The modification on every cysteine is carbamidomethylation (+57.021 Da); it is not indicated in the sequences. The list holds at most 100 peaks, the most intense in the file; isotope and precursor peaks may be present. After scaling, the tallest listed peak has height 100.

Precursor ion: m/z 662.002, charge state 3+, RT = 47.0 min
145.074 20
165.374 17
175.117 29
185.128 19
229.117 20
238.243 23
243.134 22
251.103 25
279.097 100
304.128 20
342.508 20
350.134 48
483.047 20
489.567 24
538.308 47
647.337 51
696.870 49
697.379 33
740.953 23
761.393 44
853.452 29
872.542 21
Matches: {"YDALEVFAGSGTSGQRLGR": 0.90}
Modified residues: none; Formula: C85H134N26O29; Calculated mass: 1982.9810 Da; Matched intensity: 62%; Backbone bonds with an ion: 6 of 18
Fragment ions:
ion	m/z
y1	175.117
int AL	185.128
int EV	229.117
int LE	243.134
a2	251.103
b2	279.097
b3	350.134
y13²⁺	647.337
y14²⁺	696.870
y15²⁺	761.393
y17²⁺	853.452

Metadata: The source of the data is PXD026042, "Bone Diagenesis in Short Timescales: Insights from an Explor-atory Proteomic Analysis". Sample: Rattus rattus. Protease for the digest: trypsin. What were the spectra measured on? Q Exactive HF.